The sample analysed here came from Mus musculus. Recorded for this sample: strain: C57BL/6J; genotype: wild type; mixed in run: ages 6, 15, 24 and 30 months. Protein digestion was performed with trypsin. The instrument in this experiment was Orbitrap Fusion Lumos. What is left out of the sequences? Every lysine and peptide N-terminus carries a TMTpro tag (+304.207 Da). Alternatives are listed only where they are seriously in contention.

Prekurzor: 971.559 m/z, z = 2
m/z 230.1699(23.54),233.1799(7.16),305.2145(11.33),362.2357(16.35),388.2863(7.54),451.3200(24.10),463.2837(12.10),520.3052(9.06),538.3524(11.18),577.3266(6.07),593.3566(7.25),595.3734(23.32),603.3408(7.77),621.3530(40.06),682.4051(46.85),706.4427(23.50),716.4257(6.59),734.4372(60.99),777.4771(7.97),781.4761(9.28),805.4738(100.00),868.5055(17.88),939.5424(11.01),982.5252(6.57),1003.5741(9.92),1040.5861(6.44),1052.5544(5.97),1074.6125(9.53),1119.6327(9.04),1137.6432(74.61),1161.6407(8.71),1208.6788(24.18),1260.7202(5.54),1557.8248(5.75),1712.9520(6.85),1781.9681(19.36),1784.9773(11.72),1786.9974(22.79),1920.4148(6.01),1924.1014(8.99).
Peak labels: y1 451.3200 | y2 538.3524 | y3 595.3734 | y4 682.4051 | y5 781.4761 | y6 868.5055 | y7 939.5424 | y8 1040.5861 | y9 1137.6432 | y10 1208.6788 | b1 362.2357 | b2 463.2837 | b3 520.3052 | b4 621.3530 | b5 734.4372 | b6 805.4738 | b8 1003.5741 | b9 1074.6125 | b10 1161.6407 | b11 1260.7202 | y9-H2O 1119.6327 | b4-H2O 603.3408 | b5-H2O 716.4257 | a4 593.3566 | a5 706.4427 | a6 777.4771 | intact tag 305.2145
Suggested sequence: GTGTLAPTASVSGSK, probability 99%
Calculated monoisotopic mass: 1941.1028 Da | Explained intensity: 81% | Bond coverage: 14 of 14 | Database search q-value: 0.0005 | Measured neutral mass: 1941.103 Da